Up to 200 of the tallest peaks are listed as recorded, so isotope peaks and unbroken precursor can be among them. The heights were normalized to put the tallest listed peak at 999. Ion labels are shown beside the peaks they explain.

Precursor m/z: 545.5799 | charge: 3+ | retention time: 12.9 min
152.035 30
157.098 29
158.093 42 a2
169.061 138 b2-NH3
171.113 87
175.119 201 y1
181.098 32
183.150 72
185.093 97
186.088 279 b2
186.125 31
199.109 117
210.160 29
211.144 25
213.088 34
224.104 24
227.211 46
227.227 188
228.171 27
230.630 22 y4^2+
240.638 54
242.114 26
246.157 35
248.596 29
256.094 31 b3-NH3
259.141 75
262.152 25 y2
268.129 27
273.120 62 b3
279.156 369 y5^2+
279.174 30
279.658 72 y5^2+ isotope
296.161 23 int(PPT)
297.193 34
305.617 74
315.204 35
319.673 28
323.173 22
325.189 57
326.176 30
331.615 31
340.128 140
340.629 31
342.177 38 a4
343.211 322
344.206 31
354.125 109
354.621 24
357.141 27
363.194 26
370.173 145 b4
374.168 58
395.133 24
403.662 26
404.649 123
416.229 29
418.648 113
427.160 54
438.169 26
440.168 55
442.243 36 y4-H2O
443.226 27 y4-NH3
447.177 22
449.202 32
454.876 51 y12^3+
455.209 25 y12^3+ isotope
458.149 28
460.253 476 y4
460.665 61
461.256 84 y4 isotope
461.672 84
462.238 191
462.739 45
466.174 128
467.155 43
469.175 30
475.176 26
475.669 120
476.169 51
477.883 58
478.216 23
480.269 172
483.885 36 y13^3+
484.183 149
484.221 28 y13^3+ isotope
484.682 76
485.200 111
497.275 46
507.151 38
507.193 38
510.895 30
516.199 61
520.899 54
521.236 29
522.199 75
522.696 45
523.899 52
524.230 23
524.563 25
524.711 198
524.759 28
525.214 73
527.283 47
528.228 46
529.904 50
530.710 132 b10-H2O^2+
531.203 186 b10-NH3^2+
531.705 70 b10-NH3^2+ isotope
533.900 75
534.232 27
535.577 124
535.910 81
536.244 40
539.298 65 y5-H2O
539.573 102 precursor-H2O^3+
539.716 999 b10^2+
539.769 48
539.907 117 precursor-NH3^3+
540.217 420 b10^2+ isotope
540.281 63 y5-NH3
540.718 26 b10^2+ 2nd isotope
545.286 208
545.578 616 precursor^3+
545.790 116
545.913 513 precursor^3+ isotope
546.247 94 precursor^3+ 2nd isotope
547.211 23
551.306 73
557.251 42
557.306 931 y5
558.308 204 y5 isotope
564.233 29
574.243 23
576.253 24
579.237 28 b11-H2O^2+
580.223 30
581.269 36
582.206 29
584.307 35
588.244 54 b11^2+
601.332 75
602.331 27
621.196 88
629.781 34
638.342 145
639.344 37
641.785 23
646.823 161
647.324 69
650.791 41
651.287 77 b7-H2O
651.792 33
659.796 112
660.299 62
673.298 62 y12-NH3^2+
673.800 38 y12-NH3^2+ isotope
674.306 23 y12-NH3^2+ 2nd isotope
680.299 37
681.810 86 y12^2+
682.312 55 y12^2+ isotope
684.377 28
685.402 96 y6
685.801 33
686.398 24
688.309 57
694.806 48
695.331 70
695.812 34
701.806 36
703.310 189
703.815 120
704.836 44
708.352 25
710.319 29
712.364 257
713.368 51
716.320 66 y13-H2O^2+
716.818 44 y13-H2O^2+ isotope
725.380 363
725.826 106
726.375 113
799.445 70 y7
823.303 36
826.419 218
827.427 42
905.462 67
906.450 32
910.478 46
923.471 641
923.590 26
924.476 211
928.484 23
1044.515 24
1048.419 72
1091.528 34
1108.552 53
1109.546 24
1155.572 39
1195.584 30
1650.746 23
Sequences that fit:
1. GQSPANNENKPPTSR and a calcium ion in place of two protons (+37.947 Da), position not fixed by the fragments (90%)
From protein: Zgc:55673 protein (lsm14b, A8E580)
Location: 204-218
Taxon: Danio rerio
Precursor neutral mass: 1633.718 Da

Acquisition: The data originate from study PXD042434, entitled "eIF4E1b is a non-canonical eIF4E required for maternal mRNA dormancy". Sample source (organism): Danio rerio. Enzyme: trypsin. The fragmentation method was HCD.